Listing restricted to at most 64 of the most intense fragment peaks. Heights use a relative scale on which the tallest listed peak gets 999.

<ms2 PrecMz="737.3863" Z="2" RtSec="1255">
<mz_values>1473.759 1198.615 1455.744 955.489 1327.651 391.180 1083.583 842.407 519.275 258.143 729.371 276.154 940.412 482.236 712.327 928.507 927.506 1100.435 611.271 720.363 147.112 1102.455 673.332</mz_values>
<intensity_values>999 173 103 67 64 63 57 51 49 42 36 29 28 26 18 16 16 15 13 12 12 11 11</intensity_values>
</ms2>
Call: RGSIGENQIKDEK (0.90)
Mods: none
Calculated monoisotopic mass: 1472.7583 Da
Mass error: -0.2 ppm
Matched intensity: 84%
Backbone bonds with an ion: 5 of 12
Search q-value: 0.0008
Taxon: Homo sapiens
Peak labels: y1 147.11; y2 276.15; y3 391.18; y4 519.28; b8 842.41; b9 955.49; b10 1083.58; b11 1198.62; b12 1327.65; y2-18 258.14; precursor 1473.76

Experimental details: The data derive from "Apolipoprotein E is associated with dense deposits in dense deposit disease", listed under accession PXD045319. The specimen is from Homo sapiens. Experimental condition: material: laser-microdissected glomeruli (FFPE kidney biopsy); clinical group: dense deposit disease. Enzymatic digestion was performed using trypsin.